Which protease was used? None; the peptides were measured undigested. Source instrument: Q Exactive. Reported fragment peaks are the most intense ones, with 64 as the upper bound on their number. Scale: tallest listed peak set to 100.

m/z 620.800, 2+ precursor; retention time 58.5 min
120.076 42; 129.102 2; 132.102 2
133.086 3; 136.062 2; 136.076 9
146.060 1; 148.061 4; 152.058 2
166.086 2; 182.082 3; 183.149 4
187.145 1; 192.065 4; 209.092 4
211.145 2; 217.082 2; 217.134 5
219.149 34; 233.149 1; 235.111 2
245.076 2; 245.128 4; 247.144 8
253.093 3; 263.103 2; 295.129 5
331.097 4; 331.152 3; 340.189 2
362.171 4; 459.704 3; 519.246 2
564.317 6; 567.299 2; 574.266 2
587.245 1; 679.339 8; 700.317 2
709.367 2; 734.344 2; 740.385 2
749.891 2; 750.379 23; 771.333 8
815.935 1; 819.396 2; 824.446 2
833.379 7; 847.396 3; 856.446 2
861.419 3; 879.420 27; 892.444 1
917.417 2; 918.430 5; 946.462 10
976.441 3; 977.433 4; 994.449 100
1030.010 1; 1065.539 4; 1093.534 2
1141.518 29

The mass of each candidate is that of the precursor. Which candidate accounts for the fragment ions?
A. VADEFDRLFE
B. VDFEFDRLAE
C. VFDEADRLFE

Answer: C
Matches (b and y ions) = 8 for A, 6 for B and 13 for C.

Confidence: 99%
Ion assignments: y8 = 994.449, a2 = 219.149, y9 = 1141.518, y7 = 879.420, y6 = 750.379, b8 = 946.462, y5 = 679.339, b2 = 247.144, b7 = 833.379, y4 = 564.317, y2 = 295.129, b3 = 362.171, y1 = 148.061, a9 = 1065.539, y7-H2O = 861.419, y8-H2O = 976.441, int FD = 263.103, b9 = 1093.534, int DE = 245.076, int DE-CO = 217.082